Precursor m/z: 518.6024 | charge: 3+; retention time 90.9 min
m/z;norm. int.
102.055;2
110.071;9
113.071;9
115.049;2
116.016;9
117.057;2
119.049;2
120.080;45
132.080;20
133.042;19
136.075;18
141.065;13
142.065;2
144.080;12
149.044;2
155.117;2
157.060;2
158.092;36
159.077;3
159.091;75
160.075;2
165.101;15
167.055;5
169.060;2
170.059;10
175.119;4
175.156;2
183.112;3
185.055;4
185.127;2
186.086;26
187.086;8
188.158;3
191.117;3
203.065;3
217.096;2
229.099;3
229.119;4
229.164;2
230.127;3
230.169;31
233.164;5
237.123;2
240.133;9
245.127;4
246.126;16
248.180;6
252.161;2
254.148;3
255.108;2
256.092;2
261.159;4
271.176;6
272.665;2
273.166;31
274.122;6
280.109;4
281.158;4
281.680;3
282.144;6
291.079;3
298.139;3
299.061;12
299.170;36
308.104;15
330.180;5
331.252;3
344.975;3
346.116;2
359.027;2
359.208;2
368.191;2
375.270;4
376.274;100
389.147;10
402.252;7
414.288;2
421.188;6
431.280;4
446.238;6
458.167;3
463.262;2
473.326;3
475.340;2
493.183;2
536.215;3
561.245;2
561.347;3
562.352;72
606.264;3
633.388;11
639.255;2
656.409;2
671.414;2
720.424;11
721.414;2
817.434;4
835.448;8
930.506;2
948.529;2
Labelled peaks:
376.274 y1
159.091 imm(W)
562.352 y2
120.080 imm(F)
158.092 a2
299.170 b3
230.169 cleaved tag
273.166 y2-NH3++
186.086 b2
133.042 imm(C(cam))
246.126 int C[Carbamidomethyl]L-CO
308.104 int FC[Carbamidomethyl]
141.065 int SA-H2O
633.388 y3
720.424 y4
389.147 int C[Carbamidomethyl]LD
835.448 y5
446.238 b4
274.122 int C[Carbamidomethyl]L
421.188 int LFC[Carbamidomethyl]
282.144 b3-NH3
271.176 a3
233.164 int LF-CO
281.158 b3-H2O
185.055 int DS-H2O
817.434 y5-H2O
229.119 int LD
261.159 int LF
280.109 int FC[Carbamidomethyl]-CO
606.264 b5
203.065 int DS
536.215 int FC[Carbamidomethyl]LD
159.077 int SA
281.680 y2++
185.127 int AL
169.060 b2-NH3
948.529 y6
Top candidate: NALFC[Carbamidomethyl]LDSAWK[TMT6plex]
Confidence in the match: 99%
Elemental formula: C68[13C]4H109N16[15N]O19S
Theoretical neutral mass: 1552.7911 Da
Error: -3.7 ppm
Share of listed intensity explained: 70%
Organism: Bos taurus
Order not shown by the fragments: N1-A2

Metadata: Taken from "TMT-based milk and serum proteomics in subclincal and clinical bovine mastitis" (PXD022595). The sample was prepared from Bos taurus. BCA protein assay; 35 µg protein reduced (DTT), alkylated (IAA), acetone-precipitated, trypsin-digested; TMT sixplex labelling with pooled internal standard; DDA LC-MS/MS on Q Exactive. Sample conditions: material: serum. The enzyme used for digestion was trypsin. Mass spectrometer: Q Exactive.